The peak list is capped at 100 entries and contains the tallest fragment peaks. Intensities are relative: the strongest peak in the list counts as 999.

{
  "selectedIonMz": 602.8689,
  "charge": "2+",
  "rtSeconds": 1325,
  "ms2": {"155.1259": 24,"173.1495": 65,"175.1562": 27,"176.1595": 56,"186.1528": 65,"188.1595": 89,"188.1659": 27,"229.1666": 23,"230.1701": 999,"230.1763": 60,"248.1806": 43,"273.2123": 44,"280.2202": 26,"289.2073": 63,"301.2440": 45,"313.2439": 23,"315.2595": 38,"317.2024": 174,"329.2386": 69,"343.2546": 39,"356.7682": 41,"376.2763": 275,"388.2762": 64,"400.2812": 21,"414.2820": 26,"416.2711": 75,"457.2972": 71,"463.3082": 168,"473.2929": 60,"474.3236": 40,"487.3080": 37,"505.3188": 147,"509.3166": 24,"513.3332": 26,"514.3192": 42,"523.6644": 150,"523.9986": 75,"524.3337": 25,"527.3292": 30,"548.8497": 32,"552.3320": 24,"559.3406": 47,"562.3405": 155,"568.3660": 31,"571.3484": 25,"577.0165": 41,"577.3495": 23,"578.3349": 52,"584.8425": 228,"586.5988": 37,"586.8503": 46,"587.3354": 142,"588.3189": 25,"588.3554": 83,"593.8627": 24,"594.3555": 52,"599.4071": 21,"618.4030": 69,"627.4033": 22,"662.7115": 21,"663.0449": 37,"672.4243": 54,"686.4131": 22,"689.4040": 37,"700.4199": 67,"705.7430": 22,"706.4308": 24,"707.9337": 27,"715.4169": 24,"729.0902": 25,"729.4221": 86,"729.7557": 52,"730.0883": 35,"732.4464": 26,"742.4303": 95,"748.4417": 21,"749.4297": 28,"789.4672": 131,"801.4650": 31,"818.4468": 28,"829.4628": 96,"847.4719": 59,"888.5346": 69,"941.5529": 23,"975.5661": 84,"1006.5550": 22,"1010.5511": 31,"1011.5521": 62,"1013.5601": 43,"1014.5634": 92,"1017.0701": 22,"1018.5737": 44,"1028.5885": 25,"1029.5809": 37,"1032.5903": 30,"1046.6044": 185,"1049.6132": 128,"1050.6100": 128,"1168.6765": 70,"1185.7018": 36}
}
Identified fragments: 376.28 -> y1; 505.32 -> y2; 618.40 -> y3; 732.45 -> y4; 789.47 -> y5; 888.53 -> y6; 317.20 -> b1; 416.27 -> b2; 473.29 -> b3; 587.34 -> b4; 700.42 -> b5; 829.46 -> b6; 487.31 -> y2-H2O; 715.42 -> y4-NH3; 289.21 -> a1; 388.28 -> a2; 559.34 -> a4; 672.42 -> a5; 801.47 -> a6; 593.86 -> parent-H2O(2+); 594.36 -> parent-NH3(2+); 230.17 -> whole tag
Proposed sequence: (tmt)-SVGNLEK(tmt)
P(correct): 0.99
Mods: a TMT 6/10/11-plex tag on the N-terminus and a TMT 6/10/11-plex tag on K7
Molecular formula: C47[13C]8H95N11[15N]2O16
Theoretical neutral mass: 1203.7229 Da
Share of listed intensity explained: 40%
Cleavages seen: 6 of 6
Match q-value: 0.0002
Precursor neutral mass: 1203.723 Da
Residues whose order the peaks leave open: none

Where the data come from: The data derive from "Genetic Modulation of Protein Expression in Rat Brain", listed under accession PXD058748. The biological source of the sample is Rattus norvegicus. Sample details: material: whole brain. For digestion, trypsin was used. Instrument and fragmentation method: Orbitrap Fusion, HCD.